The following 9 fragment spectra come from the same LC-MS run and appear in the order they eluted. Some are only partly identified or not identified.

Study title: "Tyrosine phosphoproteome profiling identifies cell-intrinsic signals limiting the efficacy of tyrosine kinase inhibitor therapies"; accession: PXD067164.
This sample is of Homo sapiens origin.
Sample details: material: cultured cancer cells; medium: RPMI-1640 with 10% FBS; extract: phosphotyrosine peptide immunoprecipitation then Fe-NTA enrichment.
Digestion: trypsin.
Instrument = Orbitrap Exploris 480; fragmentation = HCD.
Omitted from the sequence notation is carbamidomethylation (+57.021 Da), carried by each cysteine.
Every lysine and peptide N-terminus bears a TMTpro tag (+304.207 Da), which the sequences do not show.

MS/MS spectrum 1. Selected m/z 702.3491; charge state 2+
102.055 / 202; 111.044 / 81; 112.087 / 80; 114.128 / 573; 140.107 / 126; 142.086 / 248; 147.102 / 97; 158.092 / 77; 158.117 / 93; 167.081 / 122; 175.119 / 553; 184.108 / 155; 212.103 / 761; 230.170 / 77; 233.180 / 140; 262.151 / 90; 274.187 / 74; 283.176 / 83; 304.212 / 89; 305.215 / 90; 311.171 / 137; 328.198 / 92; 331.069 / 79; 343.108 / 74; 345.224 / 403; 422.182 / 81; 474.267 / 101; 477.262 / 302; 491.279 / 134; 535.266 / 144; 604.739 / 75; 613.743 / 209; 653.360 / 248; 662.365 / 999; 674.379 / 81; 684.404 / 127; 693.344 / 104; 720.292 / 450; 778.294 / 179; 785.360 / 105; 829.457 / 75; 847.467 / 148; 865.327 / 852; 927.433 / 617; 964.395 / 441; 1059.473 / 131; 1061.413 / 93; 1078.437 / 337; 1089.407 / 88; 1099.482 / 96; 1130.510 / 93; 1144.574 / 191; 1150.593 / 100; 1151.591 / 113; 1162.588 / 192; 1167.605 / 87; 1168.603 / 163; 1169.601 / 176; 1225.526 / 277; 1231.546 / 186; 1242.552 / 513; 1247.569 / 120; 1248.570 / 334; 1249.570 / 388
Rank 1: GDY(ph)PLEAVR
Estimated probability: 99%
Marked peaks: {"175.119": "y(1)", "274.187": "y(2)", "345.224": "y(3)", "474.267": "y(4)", "684.404": "y(6)", "927.433": "y(7)", "477.262": "b(2)", "720.292": "b(3)", "1059.473": "b(6)", "1130.510": "b(7)", "158.092": "y(1)-NH3", "328.198": "y(3)-NH3", "653.360": "precursor-H3PO4^2", "693.344": "precursor-H2O^2", "102.055": "imm(E)", "112.087": "imm(R-NH3)", "305.215": "tag ion"}

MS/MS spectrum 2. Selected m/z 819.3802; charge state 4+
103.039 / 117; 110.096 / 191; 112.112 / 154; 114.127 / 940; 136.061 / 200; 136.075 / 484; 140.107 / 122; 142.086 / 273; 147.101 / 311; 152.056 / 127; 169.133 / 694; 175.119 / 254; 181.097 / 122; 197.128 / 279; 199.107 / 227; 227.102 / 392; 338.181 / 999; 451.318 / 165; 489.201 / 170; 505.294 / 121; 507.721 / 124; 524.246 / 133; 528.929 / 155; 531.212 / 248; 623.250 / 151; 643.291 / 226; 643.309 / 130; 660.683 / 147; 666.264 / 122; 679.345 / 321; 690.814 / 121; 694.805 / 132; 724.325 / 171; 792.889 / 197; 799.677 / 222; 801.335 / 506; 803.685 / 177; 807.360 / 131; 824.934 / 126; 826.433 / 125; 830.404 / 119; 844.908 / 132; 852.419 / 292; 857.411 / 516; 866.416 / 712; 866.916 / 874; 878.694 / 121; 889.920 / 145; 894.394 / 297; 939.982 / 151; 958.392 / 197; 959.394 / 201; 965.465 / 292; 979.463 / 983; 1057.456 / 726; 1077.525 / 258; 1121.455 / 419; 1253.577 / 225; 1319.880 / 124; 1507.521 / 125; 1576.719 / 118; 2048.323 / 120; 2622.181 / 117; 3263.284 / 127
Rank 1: AELSY(ph)RGPVSGTEPEPVYSM(ox)EAADYR
Estimated probability: 90%
Marked peaks: {"175.119": "y(1)", "338.181": "y(2)", "524.246": "y(4)", "724.325": "y(6)", "958.392": "y(8)", "1121.455": "y(9)", "505.294": "b(2)", "679.345": "b(9)^2", "866.416": "b(13)^2", "979.463": "b(15)^2", "1077.525": "b(17)^2", "807.360": "y(7)-CH4SO", "894.394": "y(8)-CH4SO", "1057.456": "y(9)-CH4SO", "1253.577": "y(11)-CH4SO", "792.889": "b(12)-H2O^2", "857.411": "b(13)-H2O^2", "136.075": "imm(Y)", "866.916": "b(13)^2 iso1", "959.394": "y(8) iso1"}

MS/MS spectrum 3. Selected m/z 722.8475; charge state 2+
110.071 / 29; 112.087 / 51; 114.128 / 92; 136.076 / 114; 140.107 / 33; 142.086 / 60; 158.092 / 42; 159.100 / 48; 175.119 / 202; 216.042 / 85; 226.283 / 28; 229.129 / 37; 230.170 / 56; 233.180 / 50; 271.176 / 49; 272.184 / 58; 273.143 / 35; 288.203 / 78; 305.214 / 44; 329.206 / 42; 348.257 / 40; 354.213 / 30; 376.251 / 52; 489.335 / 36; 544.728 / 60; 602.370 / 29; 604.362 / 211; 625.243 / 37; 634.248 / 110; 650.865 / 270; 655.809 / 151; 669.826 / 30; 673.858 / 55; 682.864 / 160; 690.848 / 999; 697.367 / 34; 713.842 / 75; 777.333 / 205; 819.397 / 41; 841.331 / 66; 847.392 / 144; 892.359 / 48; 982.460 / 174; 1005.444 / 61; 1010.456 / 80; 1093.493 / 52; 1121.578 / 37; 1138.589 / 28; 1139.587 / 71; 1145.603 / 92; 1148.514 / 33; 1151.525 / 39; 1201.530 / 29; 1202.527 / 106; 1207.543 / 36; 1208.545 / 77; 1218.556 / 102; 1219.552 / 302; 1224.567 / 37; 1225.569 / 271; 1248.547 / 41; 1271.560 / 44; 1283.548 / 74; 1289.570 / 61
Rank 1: ALDY(ph)YM(ox)LR
Estimated probability: 98%
Marked peaks: {"175.119": "y(1)", "288.203": "y(2)", "841.331": "y(5)", "376.251": "b(1)", "489.335": "b(2)", "604.362": "b(3)", "847.392": "b(4)", "1010.456": "b(5)", "158.092": "y(1)-NH3", "271.176": "y(2)-NH3", "777.333": "y(5)-CH4SO", "892.359": "y(6)-CH4SO", "1005.444": "y(7)-CH4SO", "1093.493": "b(6)-CH4SO", "348.257": "a(1)", "819.397": "a(4)", "982.460": "a(5)", "673.858": "precursor-H3PO4^2", "690.848": "precursor-CH4SO^2", "713.842": "precursor-H2O^2", "112.087": "imm(R-NH3)", "136.076": "imm(Y)", "216.042": "imm(Y(ph))", "305.214": "tag ion"}

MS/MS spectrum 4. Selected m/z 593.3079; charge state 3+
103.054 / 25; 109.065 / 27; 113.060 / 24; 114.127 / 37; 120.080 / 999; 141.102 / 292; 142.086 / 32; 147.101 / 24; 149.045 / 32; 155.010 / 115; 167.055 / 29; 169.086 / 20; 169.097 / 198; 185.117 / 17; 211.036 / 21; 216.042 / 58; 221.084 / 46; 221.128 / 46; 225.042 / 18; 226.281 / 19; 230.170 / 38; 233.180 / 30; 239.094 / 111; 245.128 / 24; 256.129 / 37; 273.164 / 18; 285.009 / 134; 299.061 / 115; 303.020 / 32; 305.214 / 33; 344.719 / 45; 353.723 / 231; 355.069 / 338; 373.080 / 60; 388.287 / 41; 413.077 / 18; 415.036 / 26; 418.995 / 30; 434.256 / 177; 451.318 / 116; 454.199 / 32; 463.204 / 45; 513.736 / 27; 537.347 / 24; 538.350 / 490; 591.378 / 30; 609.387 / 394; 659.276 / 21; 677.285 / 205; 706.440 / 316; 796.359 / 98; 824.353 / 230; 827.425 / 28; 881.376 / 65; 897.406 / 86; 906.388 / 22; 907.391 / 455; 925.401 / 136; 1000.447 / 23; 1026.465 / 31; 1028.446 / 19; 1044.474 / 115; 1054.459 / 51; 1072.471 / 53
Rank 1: EY(ph)FTFPASK
Estimated probability: 99%
Marked peaks: {"451.318": "y(1)", "538.350": "y(2)", "609.387": "y(3)", "706.440": "y(4)", "353.723": "y(4)^2", "434.256": "b(1)", "677.285": "b(2)", "824.353": "b(3)", "925.401": "b(4)", "1072.471": "b(5)", "591.378": "y(3)-H2O", "344.719": "y(4)-H2O^2", "659.276": "b(2)-H2O", "907.391": "b(4)-H2O", "1054.459": "b(5)-H2O", "796.359": "a(3)", "897.406": "a(4)", "1044.474": "a(5)", "141.102": "internal PA-CO", "169.097": "internal PA", "245.128": "internal FP", "256.129": "internal PAS", "120.080": "imm(F)", "216.042": "imm(Y(ph))", "305.214": "tag ion"}

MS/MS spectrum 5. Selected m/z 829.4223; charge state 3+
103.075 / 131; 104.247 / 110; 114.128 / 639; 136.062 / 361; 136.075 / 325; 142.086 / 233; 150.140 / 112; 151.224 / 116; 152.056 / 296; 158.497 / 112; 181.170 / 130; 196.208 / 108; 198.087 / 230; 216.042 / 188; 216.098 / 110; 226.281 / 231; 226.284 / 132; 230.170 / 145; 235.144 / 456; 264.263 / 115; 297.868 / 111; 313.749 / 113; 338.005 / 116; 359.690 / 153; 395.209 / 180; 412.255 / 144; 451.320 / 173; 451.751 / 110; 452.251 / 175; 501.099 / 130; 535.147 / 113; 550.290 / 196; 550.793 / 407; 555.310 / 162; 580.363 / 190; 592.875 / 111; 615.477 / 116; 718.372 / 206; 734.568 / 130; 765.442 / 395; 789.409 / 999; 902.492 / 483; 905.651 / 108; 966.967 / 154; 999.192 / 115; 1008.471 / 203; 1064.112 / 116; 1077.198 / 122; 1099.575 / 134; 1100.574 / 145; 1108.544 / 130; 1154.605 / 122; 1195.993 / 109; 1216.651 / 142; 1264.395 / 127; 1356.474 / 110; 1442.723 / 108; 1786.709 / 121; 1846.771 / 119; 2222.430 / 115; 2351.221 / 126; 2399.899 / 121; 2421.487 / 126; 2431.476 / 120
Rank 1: SYYAINTVYVY(ph)GQEK
Estimated probability: 98%
Marked peaks: {"451.320": "y(1)", "580.363": "y(2)", "765.442": "y(4)", "1008.471": "y(5)", "555.310": "b(2)", "718.372": "b(3)", "789.409": "b(4)", "902.492": "b(5)", "1216.651": "b(8)", "1099.575": "b(7)-H2O", "136.075": "imm(Y)", "216.042": "imm(Y(ph))", "1100.574": "b(7)-H2O iso1"}

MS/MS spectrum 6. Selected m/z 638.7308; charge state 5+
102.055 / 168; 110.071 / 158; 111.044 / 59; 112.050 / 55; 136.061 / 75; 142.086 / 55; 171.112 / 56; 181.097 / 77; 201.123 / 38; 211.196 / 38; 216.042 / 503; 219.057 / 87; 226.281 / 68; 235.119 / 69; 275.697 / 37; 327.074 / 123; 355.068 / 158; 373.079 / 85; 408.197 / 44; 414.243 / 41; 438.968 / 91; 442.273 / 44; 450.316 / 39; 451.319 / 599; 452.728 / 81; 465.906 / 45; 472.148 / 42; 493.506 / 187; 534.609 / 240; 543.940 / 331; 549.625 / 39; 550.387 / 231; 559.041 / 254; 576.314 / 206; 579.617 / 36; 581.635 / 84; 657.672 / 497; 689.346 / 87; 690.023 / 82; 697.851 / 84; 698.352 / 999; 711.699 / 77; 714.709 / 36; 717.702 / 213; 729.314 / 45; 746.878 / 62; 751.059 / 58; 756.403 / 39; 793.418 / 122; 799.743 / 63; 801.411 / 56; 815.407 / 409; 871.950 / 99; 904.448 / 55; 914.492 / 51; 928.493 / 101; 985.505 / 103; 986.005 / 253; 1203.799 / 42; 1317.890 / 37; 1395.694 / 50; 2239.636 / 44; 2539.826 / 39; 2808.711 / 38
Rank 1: HGETFTFRDPHLLDPTVEY(ph)VK
Estimated probability: 99%
Marked peaks: {"451.319": "y(1)", "550.387": "y(2)", "275.697": "y(2)^2", "793.418": "y(3)", "442.273": "b(1)", "1395.694": "b(9)", "698.352": "b(9)^2", "465.906": "b(9)^3", "746.878": "b(10)^2", "815.407": "b(11)^2", "543.940": "b(11)^3", "871.950": "b(12)^2", "581.635": "b(12)^3", "928.493": "b(13)^2", "986.005": "b(14)^2", "657.672": "b(14)^3", "690.023": "b(15)^3", "799.743": "b(18)^3", "904.448": "y(4)-H2O", "452.728": "y(4)-H2O^2", "201.123": "internal TV", "235.119": "internal PH", "355.068": "internal EY(ph)-H2O", "373.079": "internal EY(ph)", "472.148": "internal VEY(ph)", "576.314": "internal PHLLD", "102.055": "imm(E)", "110.071": "imm(H)", "216.042": "imm(Y(ph))"}

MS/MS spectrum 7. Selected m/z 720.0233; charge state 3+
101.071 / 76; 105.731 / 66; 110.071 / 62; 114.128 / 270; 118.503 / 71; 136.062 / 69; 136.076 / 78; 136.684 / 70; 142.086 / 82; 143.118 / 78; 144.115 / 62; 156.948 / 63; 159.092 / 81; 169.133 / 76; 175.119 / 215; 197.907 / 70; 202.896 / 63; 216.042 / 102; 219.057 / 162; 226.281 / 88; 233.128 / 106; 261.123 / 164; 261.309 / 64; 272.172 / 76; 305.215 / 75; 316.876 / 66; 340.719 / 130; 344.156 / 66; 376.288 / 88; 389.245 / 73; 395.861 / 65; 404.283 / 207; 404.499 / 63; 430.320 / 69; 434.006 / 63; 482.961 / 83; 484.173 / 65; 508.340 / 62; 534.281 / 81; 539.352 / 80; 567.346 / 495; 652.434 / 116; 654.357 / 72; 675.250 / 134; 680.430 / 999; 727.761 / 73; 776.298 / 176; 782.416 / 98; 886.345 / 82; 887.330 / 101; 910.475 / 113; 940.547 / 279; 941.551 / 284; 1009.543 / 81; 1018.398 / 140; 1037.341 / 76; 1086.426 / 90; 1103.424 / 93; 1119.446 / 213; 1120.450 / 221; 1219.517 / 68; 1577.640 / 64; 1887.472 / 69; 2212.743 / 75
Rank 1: VYLPYVTNQTY(ph)QER
Estimated probability: 99%
Marked peaks: {"175.119": "y(1)", "675.250": "y(4)", "776.298": "y(5)", "1018.398": "y(7)", "1119.446": "y(8)", "404.283": "b(1)", "567.346": "b(2)", "680.430": "b(3)", "940.547": "b(5)", "886.345": "y(6)-H2O", "887.330": "y(6)-NH3", "376.288": "a(1)", "539.352": "a(2)", "652.434": "a(3)", "233.128": "internal PY-CO", "261.123": "internal PY", "344.156": "internal TNQ", "101.071": "imm(Q)", "136.076": "imm(Y)", "216.042": "imm(Y(ph))", "305.215": "tag ion", "941.551": "b(5) iso1", "1120.450": "y(8) iso1"}

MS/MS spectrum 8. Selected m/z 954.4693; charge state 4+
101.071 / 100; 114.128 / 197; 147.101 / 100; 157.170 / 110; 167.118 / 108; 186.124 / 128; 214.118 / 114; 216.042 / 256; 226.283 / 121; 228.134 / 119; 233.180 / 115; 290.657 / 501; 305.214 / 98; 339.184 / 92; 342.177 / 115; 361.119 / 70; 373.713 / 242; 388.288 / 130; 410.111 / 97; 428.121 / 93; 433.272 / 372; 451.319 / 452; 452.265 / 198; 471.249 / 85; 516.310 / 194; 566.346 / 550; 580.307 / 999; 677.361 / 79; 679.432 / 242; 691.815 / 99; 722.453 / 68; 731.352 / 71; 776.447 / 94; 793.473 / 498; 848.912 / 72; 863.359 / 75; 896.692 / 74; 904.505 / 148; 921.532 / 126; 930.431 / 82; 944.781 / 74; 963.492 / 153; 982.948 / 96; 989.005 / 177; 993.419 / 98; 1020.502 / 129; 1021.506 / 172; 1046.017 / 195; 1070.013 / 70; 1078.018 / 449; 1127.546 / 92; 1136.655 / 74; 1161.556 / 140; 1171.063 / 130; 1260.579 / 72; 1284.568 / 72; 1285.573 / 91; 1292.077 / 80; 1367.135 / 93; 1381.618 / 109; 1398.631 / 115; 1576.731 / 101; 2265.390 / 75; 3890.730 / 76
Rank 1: QM(ox)PPPPPCPGRELFDDPSY(ph)VNVQNLDK
Estimated probability: 80%
Next best: QM(ox)PPPPPCPGRELFDDPS(ph)YVNVQNLDK, 10%
Marked peaks under the best match: {"451.319": "y(1)", "566.346": "y(2)", "679.432": "y(3)", "793.473": "y(4)", "921.532": "y(5)", "433.272": "b(1)", "580.307": "b(2)", "677.361": "b(3)", "1020.502": "b(15)^2", "1078.018": "b(16)^2", "776.447": "y(4)-NH3", "904.505": "y(5)-NH3", "452.265": "y(5)-H2O^2", "1367.135": "y(20)-NH3^2", "516.310": "b(2)-CH4SO", "186.124": "internal VN-CO", "214.118": "internal VN", "228.134": "internal VQ", "342.177": "internal NVQ", "410.111": "internal PSY(ph)-H2O", "428.121": "internal PSY(ph)", "101.071": "imm(Q)", "216.042": "imm(Y(ph))", "305.214": "tag ion"}

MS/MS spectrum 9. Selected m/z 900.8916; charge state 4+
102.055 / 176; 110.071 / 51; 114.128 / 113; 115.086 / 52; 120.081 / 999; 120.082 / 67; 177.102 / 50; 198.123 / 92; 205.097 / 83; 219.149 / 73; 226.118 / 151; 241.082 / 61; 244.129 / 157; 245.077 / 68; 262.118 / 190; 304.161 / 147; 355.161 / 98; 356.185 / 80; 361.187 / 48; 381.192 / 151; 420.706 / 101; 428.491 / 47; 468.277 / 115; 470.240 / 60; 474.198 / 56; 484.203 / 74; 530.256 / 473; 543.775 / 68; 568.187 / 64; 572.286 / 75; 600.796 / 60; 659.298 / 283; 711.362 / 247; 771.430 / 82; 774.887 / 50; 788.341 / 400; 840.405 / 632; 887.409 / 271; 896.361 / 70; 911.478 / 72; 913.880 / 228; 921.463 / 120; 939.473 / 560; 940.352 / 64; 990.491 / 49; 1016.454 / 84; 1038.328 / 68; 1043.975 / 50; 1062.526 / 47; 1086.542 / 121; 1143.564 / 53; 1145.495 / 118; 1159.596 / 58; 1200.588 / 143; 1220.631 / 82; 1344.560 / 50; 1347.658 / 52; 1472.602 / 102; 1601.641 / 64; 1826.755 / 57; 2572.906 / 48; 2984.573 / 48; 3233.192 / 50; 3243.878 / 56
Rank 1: YQDEVFGGFVTEPQEES(ph)EEEVEEPEER
Estimated probability: 98%
Marked peaks: {"304.161": "y(2)", "530.256": "y(4)", "659.298": "y(5)", "788.341": "y(6)", "887.409": "y(7)", "1016.454": "y(8)", "1145.495": "y(9)", "468.277": "b(1)", "711.362": "b(3)", "840.405": "b(4)", "939.473": "b(5)", "1086.542": "b(6)", "1143.564": "b(7)", "1200.588": "b(8)", "1347.658": "b(9)", "1472.602": "y(12)-H3PO4", "1601.641": "y(13)-H3PO4", "1826.755": "y(15)-H3PO4", "913.880": "y(15)-H3PO4^2", "921.463": "b(5)-H2O", "911.478": "a(5)", "177.102": "internal FG-CO", "198.123": "internal PQ-CO", "205.097": "internal FG", "226.118": "internal PQ", "245.077": "internal DE", "262.118": "internal FGG", "355.161": "internal EPQ", "361.187": "internal VFGG", "484.203": "internal EPQE", "102.055": "imm(E)", "120.081": "imm(F)"}